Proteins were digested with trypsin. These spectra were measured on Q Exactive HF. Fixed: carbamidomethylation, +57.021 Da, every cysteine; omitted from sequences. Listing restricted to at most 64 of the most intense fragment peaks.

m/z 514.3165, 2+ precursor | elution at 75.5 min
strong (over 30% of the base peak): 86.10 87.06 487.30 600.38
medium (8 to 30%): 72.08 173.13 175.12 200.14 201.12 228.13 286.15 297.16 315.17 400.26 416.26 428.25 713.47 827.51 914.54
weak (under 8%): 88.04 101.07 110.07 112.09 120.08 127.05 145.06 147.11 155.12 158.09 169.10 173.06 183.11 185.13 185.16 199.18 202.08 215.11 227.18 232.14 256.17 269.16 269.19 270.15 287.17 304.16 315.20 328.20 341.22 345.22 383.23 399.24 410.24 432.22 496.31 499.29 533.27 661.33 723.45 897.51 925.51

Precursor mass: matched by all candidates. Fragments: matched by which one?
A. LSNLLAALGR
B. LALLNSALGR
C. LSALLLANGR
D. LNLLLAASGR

A (LSNLLAALGR). Looking at matched b and y ions, we get 12 for A, 6 for B, 5 for C and 5 for D.

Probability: 99%
Ion assignments: 175.12 y_1 +R | 232.14 y_2 +G | 345.22 y_3 +L | 416.26 y_4 +A | 487.30 y_5 +A | 600.38 y_6 +L | 713.47 y_7 +L | 827.51 y_8 +N | 914.54 y_9 +S | 201.12 b_2 +LS | 315.17 b_3 +N | 428.25 b_4 +L | 158.09 y_1-NH3 | 215.11 y_2-NH3 | 328.20 y_3-NH3 | 399.24 y_4-NH3 | 897.51 y_9-NH3 | 183.11 b_2-H2O | 297.16 b_3-H2O | 410.24 b_4-H2O | 173.13 a_2 | 287.17 a_3 | 400.26 a_4 | 185.13 internal LA | 199.18 internal LL-CO | 200.14 internal NL-CO | 202.08 internal SN | 227.18 internal LL | 228.13 internal NL | 256.17 internal LAA | 341.22 internal NLL | 86.10 immonium L/I | 87.06 immonium N | 112.09 immonium R-NH3